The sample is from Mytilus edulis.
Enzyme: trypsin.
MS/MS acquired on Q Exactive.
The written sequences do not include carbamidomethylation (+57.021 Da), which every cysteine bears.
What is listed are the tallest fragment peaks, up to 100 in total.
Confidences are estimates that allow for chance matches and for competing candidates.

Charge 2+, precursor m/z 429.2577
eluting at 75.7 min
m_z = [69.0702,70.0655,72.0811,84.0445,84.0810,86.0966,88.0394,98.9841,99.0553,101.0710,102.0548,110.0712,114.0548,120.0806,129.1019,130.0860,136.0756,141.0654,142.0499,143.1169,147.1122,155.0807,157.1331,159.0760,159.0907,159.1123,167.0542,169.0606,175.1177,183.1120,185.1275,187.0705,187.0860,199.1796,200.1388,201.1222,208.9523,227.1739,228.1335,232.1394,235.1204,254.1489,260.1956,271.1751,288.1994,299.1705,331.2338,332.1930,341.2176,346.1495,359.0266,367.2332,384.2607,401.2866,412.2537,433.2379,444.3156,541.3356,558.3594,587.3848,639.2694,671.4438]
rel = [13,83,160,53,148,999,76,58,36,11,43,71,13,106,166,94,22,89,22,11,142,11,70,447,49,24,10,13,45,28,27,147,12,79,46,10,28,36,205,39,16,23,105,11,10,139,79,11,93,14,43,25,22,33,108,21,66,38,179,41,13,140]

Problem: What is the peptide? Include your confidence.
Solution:
1. DALNLAIK, 99%

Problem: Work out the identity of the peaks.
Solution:
m/z 86.10: imm(L/I)
m/z 159.08: a2
m/z 228.13: int(LN)
m/z 558.36: y5
m/z 129.10: y1-18
m/z 84.08: imm(K-17)
m/z 187.07: b2
m/z 147.11: y1
m/z 671.44: y6
m/z 299.17: int(ALN)
m/z 412.25: int(ALNL)
m/z 260.20: y2
m/z 130.09: y1-17
m/z 341.22: int(LNL)
m/z 331.23: y3
m/z 88.04: a1
m/z 157.13: int(AL-28)
m/z 444.32: y4
m/z 200.14: int(LN-28)
m/z 541.34: y5-17
m/z 185.13: int(AL)
m/z 169.06: b2-18

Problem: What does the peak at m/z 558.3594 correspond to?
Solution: For m/z 558.3594, the assignment is y5: the last 5 residues (NLAIK), charge 1+.